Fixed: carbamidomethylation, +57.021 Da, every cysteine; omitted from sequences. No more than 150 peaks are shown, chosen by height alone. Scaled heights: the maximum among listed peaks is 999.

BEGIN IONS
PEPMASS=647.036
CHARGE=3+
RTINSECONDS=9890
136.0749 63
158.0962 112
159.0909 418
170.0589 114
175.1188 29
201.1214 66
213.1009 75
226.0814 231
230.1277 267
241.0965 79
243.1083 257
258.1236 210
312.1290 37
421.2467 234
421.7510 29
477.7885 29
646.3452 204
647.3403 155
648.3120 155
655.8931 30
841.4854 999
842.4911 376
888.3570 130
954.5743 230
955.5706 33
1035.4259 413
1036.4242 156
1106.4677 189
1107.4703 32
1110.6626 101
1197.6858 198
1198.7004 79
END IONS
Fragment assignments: 175.1188 y1 +R | 841.4854 y7 | 421.2467 y7^2+ | 954.5743 y8 +L | 477.7885 y8^2+ | 1110.6626 y10 +GV | 1197.6858 y11 +S | 655.8931 y12^2+ +L | 243.1083 b2 +NQ | 226.0814 b2-NH3 | 312.1290 b3-H2O | 201.1214 internal SL | 421.7510 y7^2+ isotope | 842.4911 y7 isotope | 955.5706 y8 isotope
Match: NQSLSVLSGVLPAQELKR
How sure: 90%
Chemical formula: C84H147N25O27 | Theoretical neutral mass: 1938.0898 Da | Intensity explained: 50% | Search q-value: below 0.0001 | Protein match: Precorrin-2 C(20)-methyltransferase (cobI, Q88DJ8) | Residues: 155-172 | Neutral mass: 1938.086 Da | Residues whose order the peaks leave open: N1-Q2, S3-V6, G9-V10, P12-K17

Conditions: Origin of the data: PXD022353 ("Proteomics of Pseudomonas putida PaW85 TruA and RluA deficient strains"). Taxon: Pseudomonas putida KT2440. Proteins were cut into peptides with trypsin. The experiment used LTQ Orbitrap XL as its mass spectrometer.